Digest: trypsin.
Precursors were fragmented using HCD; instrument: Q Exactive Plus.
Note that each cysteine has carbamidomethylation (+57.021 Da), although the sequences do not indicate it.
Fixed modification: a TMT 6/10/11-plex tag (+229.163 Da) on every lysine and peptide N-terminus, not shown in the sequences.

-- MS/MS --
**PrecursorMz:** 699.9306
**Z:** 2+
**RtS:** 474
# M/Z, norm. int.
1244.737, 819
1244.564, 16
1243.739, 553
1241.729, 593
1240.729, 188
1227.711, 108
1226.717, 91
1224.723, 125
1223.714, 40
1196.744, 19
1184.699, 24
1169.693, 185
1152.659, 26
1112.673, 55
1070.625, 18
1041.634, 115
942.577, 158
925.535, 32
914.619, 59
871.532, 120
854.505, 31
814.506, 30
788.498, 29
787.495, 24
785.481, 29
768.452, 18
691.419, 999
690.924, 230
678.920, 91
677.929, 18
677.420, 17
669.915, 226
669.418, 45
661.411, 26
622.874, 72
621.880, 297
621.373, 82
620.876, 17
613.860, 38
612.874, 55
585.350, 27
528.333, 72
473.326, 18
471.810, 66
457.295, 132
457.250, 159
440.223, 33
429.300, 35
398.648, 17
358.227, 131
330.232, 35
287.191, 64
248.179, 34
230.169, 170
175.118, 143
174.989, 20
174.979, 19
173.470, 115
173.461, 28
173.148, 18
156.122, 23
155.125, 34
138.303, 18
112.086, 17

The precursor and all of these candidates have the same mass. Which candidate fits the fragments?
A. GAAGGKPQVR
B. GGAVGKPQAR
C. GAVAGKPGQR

C
b and y ion matches: 8 for A, 6 for B and 13 for C.

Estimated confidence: 0.99
Assignments:
112.086 Imm-R-NH3
175.118 y1
230.169 cleaved tag
287.191 b1
330.232 a2
358.227 b2
429.300 a3
440.223 y4-NH3
457.250 y4
457.295 b3
471.810 b6 2+
528.333 b4
585.350 b5
612.874 b9 2+
690.924 prec-H2O 2+
691.419 prec-NH3 2+
814.506 y5
854.505 y6-NH3
871.532 y6
925.535 y7-NH3
1041.634 y8
1112.673 y9